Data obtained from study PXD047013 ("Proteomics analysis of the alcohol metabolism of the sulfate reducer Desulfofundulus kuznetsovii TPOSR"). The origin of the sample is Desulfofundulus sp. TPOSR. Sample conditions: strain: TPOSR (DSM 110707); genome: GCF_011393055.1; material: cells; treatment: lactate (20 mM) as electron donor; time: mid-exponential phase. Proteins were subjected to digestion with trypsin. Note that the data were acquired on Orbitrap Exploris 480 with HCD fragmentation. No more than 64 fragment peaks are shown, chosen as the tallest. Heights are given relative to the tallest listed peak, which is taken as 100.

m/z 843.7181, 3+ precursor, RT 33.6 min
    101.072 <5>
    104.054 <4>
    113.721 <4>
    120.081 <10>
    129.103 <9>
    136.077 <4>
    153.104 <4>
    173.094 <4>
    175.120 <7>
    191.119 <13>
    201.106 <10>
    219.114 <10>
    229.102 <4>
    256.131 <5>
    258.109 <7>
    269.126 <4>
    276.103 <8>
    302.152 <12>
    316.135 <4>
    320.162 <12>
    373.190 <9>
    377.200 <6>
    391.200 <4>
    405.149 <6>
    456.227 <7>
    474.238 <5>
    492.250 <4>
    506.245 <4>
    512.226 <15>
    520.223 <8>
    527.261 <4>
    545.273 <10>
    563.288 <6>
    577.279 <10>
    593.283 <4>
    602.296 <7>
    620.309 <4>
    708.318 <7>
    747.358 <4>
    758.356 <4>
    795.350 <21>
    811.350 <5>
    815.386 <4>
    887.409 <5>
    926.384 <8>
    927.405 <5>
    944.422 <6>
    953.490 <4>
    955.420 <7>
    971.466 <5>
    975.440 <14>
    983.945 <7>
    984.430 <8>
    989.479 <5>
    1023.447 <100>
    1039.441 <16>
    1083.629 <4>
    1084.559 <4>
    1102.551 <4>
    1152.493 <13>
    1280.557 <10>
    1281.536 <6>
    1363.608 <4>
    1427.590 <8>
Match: AFTATAGPGNTLM(ox)QEPMSMAEAMR
Certainty: 99%
PTMs: oxidation on M13
Formula: C104H169N29O36S4
Precursor error: +6.2 ppm
Bond coverage: 18 of 23
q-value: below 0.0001
Measured neutral mass: 2528.132 Da
Order taken from the database: A1-F2, P8-T11, A22-M23
Peak identities: 101.072 imm. Q; 104.054 imm. M; 120.081 imm. F; 173.094 internal-TA; 175.120 y1; 191.119 a2; 201.106 b2-H2O; 219.114 b2; 229.102 internal-PM; 258.109 internal-QE; 269.126 internal-PGN; 276.103 internal-M(ox)Q; 302.152 b3-H2O; 316.135 internal-PMS; 320.162 b3; 373.190 b4-H2O; 377.200 y3; 391.200 b4; 405.149 internal-M(ox)QE; 474.238 b5-H2O; 492.250 b5; 506.245 y4; 512.226 y9 2+; 545.273 b6-H2O; 563.288 b6; 577.279 y5; 602.296 b7-H2O; 620.309 b7; 708.318 y6; 795.350 y7; 926.384 y8; 955.420 y17 2+; 971.466 b11-H2O; 975.440 y18-NH3 2+; 983.945 y18 2+; 989.479 b11; 1023.447 y9; 1084.559 b12-H2O; 1102.551 b12; 1152.493 y10; 1280.557 y11; 1427.590 y12